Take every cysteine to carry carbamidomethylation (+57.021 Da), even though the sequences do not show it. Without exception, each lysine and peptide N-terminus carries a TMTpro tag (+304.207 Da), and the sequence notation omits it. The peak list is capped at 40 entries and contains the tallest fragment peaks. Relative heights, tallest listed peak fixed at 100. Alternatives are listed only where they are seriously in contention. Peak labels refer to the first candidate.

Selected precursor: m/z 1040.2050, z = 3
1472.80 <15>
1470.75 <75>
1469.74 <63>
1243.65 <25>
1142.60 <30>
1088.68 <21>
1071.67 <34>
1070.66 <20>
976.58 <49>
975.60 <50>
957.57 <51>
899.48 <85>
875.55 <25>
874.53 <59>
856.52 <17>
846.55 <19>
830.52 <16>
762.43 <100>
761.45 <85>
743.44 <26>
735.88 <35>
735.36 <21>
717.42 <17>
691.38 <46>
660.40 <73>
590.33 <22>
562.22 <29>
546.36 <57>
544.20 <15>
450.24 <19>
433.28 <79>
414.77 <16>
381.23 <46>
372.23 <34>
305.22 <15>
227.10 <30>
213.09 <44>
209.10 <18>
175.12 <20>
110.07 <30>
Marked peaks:
175.12: y1 +R
590.33: y6
691.38: y7 +T
762.43: y8 +A
899.48: y9 +H
450.24: y9 2+
1142.60: y12 +GSV
1243.65: y13 +T
1469.74: y15 +PE
735.36: y15 2+
433.28: b1 +Q
546.36: b2 +L
660.40: b3 +N
761.45: b4 +T
874.53: b5 +I
975.60: b6 +T
1088.68: b7 +L
743.44: b4-H2O
856.52: b5-H2O
957.57: b6-H2O
1070.66: b7-H2O
209.10: internal HA
213.09: internal PD
227.10: internal PE
562.22: internal PDFSD
110.07: immonium H
305.22: whole tag
1470.75: y15 iso1
Candidates:
* QLNTITLPDFSDPETGSVHATSVAASR (confident)
PTMs: only the fixed ones | Theoretical neutral mass: 3117.5903 Da | Precursor error: +0.9 ppm | Explained intensity: 79% | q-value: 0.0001 | Protein: Tetratricopeptide repeat protein 7B (Ttc7b, E9Q6P5) | Protein positions: 641-667 | Measured neutral mass: 3117.593 Da

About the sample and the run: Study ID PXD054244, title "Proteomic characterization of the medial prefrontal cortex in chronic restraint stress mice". The sample was prepared from Mus musculus. Conditions of this sample: material: medial prefrontal cortex. Digestion protease: trypsin. The instrument in this experiment was Orbitrap Fusion Lumos.